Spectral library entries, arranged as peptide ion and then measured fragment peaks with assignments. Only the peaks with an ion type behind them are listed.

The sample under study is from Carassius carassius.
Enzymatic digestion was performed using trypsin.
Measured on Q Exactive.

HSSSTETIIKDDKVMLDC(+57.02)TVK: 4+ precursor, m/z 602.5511
    225.097 <168> b_2
    356.650 <76> b_7-H2O^2+
    507.258 <132> y_4
    622.287 <319> y_5
    629.252 <331> b_6
    712.289 <394> b_7-H2O
    717.357 <128> y_6-H2O
    721.855 <88> b_13^2+
    735.369 <665> y_6
    782.905 <124> y_13^2+
    825.368 <125> b_8-H2O
    843.381 <136> b_8
    866.411 <1000> y_7
    956.460 <102> b_9
    965.482 <171> y_8
    1451.723 <593> y_12
Assignment confidence: 0.99

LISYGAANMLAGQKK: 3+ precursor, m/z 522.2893
    199.181 <974> a_2
    227.175 <233> b_2
    460.287 <283> y_4
    531.323 <398> y_5
    644.399 <301> y_6
    775.447 <140> y_7
    889.488 <454> y_8
    960.529 <558> y_9
    1088.579 <841> y_11
    1338.684 <1000> y_13
Assignment confidence: 0.99